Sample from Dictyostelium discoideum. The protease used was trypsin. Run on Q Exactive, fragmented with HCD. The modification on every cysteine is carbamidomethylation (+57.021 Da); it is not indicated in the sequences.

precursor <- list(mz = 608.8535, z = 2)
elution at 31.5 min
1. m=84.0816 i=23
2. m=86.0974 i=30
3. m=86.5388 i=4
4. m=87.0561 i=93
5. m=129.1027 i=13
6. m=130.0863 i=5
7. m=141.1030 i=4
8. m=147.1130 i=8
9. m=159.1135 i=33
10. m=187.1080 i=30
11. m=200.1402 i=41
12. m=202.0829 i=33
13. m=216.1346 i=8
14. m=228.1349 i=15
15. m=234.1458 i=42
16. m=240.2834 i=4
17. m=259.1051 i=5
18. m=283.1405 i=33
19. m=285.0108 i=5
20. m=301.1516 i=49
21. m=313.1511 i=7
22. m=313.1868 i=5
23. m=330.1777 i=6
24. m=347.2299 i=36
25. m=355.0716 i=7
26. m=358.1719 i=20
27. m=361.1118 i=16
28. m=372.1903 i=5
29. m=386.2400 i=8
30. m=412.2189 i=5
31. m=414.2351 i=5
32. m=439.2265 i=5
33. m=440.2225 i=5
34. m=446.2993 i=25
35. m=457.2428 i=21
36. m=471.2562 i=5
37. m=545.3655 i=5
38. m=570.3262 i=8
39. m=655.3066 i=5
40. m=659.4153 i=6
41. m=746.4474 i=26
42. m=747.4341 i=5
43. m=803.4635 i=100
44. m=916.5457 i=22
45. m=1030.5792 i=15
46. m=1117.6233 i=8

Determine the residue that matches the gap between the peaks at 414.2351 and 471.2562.
Observed difference: 57.0211. Matching residue: glycine (G). Residue mass: 57.0215.

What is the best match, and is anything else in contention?
- VSNLGSNVVISK (confidence 0.99)

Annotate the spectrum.
84.0816 = K-NH3 immonium; 86.0974 = L/I immonium; 87.0561 = N immonium; 129.1027 = y1-H2O; 130.0863 = y1-NH3; 147.1130 = y1; 159.1135 = a2; 187.1080 = b2; 200.1402 = int NL-CO; 202.0829 = int SN; 216.1346 = y2-H2O; 228.1349 = int NL; 234.1458 = y2; 259.1051 = int GSN; 283.1405 = b3-H2O; 301.1516 = b3; 313.1868 = int NVV; 347.2299 = y3; 358.1719 = int GSNV; 372.1903 = int SNLG; 386.2400 = a4; 414.2351 = b4; 446.2993 = y4; 471.2562 = b5; 545.3655 = y5; 655.3066 = b7-NH3; 659.4153 = y6; 746.4474 = y7; 803.4635 = y8; 916.5457 = y9; 1030.5792 = y10; 1117.6233 = y11

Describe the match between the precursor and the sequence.
The calculated m/z is 608.8484, so the error is +8.3 ppm.